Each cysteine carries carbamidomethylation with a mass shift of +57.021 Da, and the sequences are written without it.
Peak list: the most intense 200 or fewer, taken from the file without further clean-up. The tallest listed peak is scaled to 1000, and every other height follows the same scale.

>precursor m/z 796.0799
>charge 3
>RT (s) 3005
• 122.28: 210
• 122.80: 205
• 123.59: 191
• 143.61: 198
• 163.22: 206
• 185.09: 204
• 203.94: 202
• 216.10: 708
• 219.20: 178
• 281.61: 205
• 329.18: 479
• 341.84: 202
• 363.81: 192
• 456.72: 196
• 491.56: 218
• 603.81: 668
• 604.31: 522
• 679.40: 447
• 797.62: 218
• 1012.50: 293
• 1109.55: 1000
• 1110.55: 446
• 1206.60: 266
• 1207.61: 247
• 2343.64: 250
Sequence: SQLLKPHTTSSPPDMSPFFLR, 0.90
Cleavages seen: 6 of 20
Cleavage: one end was not made by the enzyme
Stretches of unproven order: S1-Q2, L4-S11, D14-S16, P17-R21
Matched peaks: 679.40: y5+ | 1012.50: y8+ | 1109.55: y9+ | 1206.60: y10+ | 603.81: y10++ | 216.10: b2+ | 329.18: b3+ | 185.09: internal SP | 604.31: y10++ 13C | 1110.55: y9+ 13C | 1207.61: y10+ 13C

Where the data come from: Digestion protease: trypsin. Instrument: Orbitrap Exploris 480 (fragmentation by HCD).